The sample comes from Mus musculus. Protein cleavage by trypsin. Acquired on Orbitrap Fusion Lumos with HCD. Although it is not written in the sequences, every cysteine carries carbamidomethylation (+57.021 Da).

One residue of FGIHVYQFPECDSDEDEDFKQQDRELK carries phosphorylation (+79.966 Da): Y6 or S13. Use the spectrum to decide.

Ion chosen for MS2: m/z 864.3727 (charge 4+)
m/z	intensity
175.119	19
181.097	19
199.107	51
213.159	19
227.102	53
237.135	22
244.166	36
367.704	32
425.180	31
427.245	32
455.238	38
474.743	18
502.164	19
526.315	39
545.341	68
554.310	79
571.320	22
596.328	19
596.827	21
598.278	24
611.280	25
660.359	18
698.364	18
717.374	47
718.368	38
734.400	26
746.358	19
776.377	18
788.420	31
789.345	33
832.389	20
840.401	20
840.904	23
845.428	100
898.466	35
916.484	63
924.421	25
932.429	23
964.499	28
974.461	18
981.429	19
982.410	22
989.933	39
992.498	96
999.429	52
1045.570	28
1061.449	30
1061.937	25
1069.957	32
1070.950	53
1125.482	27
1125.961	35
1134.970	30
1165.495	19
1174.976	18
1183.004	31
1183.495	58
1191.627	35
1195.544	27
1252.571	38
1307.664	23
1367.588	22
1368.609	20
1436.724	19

b(6) at 717.374, b(7) at 845.428 and b(8) at 992.498 will fit S13 but will not fit Y6. The peptide is FGIHVYQFPECDS[Phospho]DEDEDFKQQDRELK, with the modification on S13.

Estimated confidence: very high
Assignments:
545.341  y(4)
660.359  y(5)
788.420  y(6)
916.484  y(7)
1191.627  y(9)
596.328  y(9)²⁺
718.368  y(11)²⁺
840.401  y(13)²⁺
981.429  y(15)²⁺
455.238  b(4)
554.310  b(5)
717.374  b(6)
845.428  b(7)
992.498  b(8)
898.466  y(7)-H2O
932.429  y(15)-H3PO4²⁺
989.933  y(16)-H3PO4²⁺
1069.957  y(17)-H3PO4²⁺
1183.004  y(19)-H3PO4²⁺
427.245  a(4)
526.315  a(5)
964.499  a(8)
502.164  internal PECD
596.827  y(9)²⁺ 13C
840.904  y(13)²⁺ 13C